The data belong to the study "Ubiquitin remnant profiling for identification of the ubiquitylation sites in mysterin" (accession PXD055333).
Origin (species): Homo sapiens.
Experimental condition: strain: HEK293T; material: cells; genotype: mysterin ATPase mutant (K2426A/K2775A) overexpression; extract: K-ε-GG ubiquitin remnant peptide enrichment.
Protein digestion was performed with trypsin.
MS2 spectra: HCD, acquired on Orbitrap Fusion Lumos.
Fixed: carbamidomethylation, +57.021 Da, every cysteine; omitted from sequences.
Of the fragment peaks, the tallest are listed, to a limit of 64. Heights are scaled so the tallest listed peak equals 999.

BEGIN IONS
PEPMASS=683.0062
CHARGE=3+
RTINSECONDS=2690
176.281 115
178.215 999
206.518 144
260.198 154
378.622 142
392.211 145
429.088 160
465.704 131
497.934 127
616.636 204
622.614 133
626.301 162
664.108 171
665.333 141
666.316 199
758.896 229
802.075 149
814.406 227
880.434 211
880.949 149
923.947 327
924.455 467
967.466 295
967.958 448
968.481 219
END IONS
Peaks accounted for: [(260.198, "y2 +LK"), (758.896, "y13^2+"), (880.434, "y15^2+ +DQ"), (923.947, "y16^2+ +S"), (967.466, "y17^2+ +S"), (814.406, "y14-NH3^2+"), (924.455, "y16^2+ iso1")]
Putative IDs:
1) LSSDQNDK(+114.04)AASAAREELK, moderate
2) LSSDQNDKAASAAREELK(+114.04), very low
The peaks do not settle the modification site.
Protein: Lamin-B2 (LMNB2, Q03252)
Protein's organism: Homo sapiens
Precursor neutral mass: 2045.997 Da